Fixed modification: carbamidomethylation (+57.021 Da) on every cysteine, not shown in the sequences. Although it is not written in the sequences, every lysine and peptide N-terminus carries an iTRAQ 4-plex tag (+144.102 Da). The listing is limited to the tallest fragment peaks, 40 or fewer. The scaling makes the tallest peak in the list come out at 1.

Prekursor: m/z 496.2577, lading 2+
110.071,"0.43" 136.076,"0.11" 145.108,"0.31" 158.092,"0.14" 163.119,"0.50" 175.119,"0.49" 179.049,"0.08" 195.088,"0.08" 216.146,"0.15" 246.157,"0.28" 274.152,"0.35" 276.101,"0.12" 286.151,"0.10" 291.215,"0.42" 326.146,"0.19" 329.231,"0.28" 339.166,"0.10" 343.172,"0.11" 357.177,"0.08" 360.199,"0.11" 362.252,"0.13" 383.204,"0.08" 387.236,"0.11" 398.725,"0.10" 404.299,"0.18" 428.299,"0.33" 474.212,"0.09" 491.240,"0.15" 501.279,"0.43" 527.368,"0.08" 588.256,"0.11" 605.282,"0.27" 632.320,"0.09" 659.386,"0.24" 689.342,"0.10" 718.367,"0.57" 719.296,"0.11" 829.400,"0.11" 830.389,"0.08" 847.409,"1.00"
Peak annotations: [(175.119, "y1+"), (360.199, "y3+"), (491.240, "y4+"), (605.282, "y5+"), (718.367, "y6+"), (274.152, "b1+"), (387.236, "b2+"), (501.279, "b3+"), (632.320, "b4+"), (689.342, "b5+"), (158.092, "y1-NH3+"), (286.151, "y2-NH3+"), (343.172, "y3-NH3+"), (474.212, "y4-NH3+"), (588.256, "y5-NH3+"), (246.157, "a1+"), (145.108, "tag ion")]
Possible identities:
  ELNMGQR (99%)
Formula: C37[13C]3H70N13[15N]O13S; Calculated mass: 990.5038 Da; Explained intensity: 43%; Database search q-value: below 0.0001; From protein: Medium-chain specific acyl-CoA dehydrogenase, mitochondrial (Acadm, P45952); Protein positions: 237-243; Organism: Mus musculus

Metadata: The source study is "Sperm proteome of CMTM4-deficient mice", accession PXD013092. The sample comes from Mus musculus. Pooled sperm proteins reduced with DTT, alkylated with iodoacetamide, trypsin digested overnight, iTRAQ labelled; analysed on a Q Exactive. The sample: material: sperm; itraq mix: Cmtm4 knockout and wild type. Protein cleavage by trypsin. Tandem mass spectra were obtained on Q Exactive.